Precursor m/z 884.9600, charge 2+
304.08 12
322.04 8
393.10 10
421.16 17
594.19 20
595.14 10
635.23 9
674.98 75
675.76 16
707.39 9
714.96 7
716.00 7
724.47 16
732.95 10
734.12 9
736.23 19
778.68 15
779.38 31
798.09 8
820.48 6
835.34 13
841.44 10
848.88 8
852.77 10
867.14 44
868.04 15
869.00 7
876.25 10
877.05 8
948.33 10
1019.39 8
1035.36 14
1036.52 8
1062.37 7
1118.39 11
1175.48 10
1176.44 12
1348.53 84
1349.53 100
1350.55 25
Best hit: SSFVPTDSQIIGQVYK (high, 99%)
Mods: none | Error: +0.6 ppm | Bonds covered: 9 of 15 | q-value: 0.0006 | Organism: Escherichia coli | Neutral mass: 1767.905 Da | Order not fixed by the main ion series: P5-D7, G12-K16
Matched peaks: 304.08 (b3-H2O); 322.04 (b3); 393.10 (a4); 421.16 (b4); 594.19 (y5); 595.14 (y5 13C); 674.98 (y12++); 707.39 (y6); 724.47 (y13++); 798.09 (y14++); 820.48 (y7); 841.44 (y15++); 948.33 (y8); 1035.36 (y9); 1036.52 (y9 13C); 1062.37 (b10); 1175.48 (b11); 1348.53 (y12)

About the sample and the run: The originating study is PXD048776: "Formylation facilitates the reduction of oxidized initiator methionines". The biological source of the sample is Escherichia coli. Recorded for this sample: method: C18 nanoLC, Orbitrap Fusion Lumos, positive mode, DDA CID. Digestion protease: trypsin. The peptide ions were fragmented by CID. Expect fragment mass errors of up to 0.5 m/z.